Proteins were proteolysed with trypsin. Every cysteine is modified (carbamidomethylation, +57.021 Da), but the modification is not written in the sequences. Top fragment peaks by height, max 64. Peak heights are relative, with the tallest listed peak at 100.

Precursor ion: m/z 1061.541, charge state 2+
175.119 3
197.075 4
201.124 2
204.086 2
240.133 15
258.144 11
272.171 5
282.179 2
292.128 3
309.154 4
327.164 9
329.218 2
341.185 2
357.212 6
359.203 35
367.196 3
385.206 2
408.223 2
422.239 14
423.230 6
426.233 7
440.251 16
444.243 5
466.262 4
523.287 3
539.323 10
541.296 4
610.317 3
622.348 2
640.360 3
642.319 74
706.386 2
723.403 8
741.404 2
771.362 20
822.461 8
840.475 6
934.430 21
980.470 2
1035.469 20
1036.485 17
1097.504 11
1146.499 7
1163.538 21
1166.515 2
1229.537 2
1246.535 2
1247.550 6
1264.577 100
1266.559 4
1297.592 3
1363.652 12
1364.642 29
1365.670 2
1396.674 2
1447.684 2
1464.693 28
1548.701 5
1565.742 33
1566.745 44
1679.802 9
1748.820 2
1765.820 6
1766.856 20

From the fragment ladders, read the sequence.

With m/z 1061.541 and charge 2+, the precursor has a neutral mass of 2121.067 Da.

y series | from C-terminus | start H2O + H+ (19.018):
y1 175.119: +156.101 = R
y2 272.171: +97.052 = P
y3 359.203: +87.032 = S
y ion 642.319: +283.116 = possibly P + W (order not shown)
y ion 771.362: +129.043 = E
y ion 934.430: +163.068 = Y
y ion 1035.469: +101.039 = T
y ion 1163.538: +128.069 = Q
y ion 1264.577: +101.039 = T
y ion 1363.652: +99.075 = V
y ion 1464.693: +101.041 = T
y ion 1565.742: +101.049 = T
Taking the last y ion from MH+ leaves 556.33 = a stretch of undetermined residues

b series read N-terminus first; origin at a proton (1.007):
b ion 258.144: +257.137 = possibly E + K, or R + T (order not shown)
b ion 357.212: +99.068 = V
b ion 444.243: +87.031 = S

Between the cleavages of b 444.243 and y 1565.742, by the precursor mass: 113.10 = L/I

What the steps support is {257.137}VSLTTVTQTYE{283.116}SPR; they leave the rest open. Any L could be I.

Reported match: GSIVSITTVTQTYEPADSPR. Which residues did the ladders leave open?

GSI weighs 257.138, for the gap of 257.137.
PAD weighs 283.117, for the gap of 283.116.
Peptide mass: 2121.059 Da (calculated).

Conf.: very high
Fragment ions:
- y11+, 1264.577
- y6+, 642.319
- y14+ isotope, 1566.745
- y3+, 359.203
- y14+, 1565.742
- y13+, 1464.693
- y8+, 934.430
- y10+, 1163.538
- y9+, 1035.469
- y7+, 771.362
- b3-H2O+, 240.133
- y12+, 1363.652
- b3+, 258.144
- b6-H2O+, 539.323
- y10-NH3+, 1146.499
- b5-H2O+, 426.233
- b9-H2O+, 840.475
- y11-NH3+, 1247.550
- b4+, 357.212
- y2+, 272.171
- b5+, 444.243
- y14-NH3+, 1548.701
- b7-H2O+, 640.360
- y1+, 175.119
- int SI, 201.124
- a4+, 329.218
- y16-NH3+, 1748.820